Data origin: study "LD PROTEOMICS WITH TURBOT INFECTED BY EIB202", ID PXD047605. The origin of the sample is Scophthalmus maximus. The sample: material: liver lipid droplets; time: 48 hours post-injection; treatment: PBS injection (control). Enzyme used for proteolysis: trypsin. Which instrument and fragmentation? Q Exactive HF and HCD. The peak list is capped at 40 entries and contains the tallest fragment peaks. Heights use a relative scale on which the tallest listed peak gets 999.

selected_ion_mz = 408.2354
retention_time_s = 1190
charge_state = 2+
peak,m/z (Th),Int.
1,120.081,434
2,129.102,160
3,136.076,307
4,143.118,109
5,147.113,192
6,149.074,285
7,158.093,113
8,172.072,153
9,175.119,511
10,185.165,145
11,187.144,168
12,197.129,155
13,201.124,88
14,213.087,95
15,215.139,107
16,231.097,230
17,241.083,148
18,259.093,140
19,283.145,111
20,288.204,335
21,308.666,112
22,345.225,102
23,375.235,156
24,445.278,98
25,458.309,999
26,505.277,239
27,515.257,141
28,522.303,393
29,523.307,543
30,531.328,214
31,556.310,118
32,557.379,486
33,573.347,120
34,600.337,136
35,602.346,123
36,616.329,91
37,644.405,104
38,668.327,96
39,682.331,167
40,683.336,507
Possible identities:
1. EEVGILR	good, 90%
Molecular formula: C35H62N10O12
Intensity explained: 33%
Bonds covered: 4 of 6
Observed mass: 814.456 Da
Order not shown by the fragments: G4-I5
Ion assignments:
y4: 458.31
y1: 175.12
y5: 557.38
y2: 288.20
a2: 231.10
b2-H2O: 241.08
b2: 259.09
y1-NH3: 158.09